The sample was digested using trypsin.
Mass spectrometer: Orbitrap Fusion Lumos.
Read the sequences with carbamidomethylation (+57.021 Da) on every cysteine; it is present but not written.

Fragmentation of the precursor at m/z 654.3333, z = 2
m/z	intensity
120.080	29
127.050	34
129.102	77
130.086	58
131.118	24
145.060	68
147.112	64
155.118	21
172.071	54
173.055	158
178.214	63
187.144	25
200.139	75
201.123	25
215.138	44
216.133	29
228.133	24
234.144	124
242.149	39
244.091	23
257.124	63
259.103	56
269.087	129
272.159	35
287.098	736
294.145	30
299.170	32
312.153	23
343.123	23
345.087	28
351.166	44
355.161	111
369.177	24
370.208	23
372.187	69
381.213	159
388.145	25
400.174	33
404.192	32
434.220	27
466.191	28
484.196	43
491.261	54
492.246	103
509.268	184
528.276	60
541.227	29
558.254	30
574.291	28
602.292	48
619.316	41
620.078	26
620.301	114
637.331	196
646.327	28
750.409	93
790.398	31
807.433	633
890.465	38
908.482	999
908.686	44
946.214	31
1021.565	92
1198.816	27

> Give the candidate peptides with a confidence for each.
DGNITGIQQFSK - almost certain, 99%

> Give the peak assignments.
y_1 = 147.112 | y_2 = 234.144 | y_3 = 381.213 | y_4 = 509.268 | y_5 = 637.331 | y_6 = 750.409 | y_7 = 807.433 | y_8 = 908.482 | y_9 = 1021.565 | b_2 = 173.055 | b_3 = 287.098 | b_6 = 558.254 | y_1-H2O = 129.102 | y_1-NH3 = 130.086 | y_2-H2O = 216.133 | y_4-H2O = 491.261 | y_4-NH3 = 492.246 | y_5-H2O = 619.316 | y_5-NH3 = 620.301 | y_7-NH3 = 790.398 | y_8-H2O = 890.465 | b_3-H2O = 269.087 | b_6-NH3 = 541.227 | a_2 = 145.060 | a_3 = 259.103 | int(GN) = 172.071 | int(IT-CO) = 187.144 | int(NI-CO) = 200.139 | int(IT) = 215.138 | int(NI) = 228.133 | int(IQ) = 242.149 | int(QQ) = 257.124 | int(ITG) = 272.159 | int(GIQ) = 299.170 | int(IQQ) = 370.208 | int(QQF) = 404.192 | imm F = 120.080

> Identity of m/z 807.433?
That peak, m/z 807.433, is y_7: the last 7 residues (GIQQFSK), charge 1+.

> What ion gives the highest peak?
The peak at m/z 908.482 belongs to y_8, i.e. the last 8 residues (TGIQQFSK), charge 1+.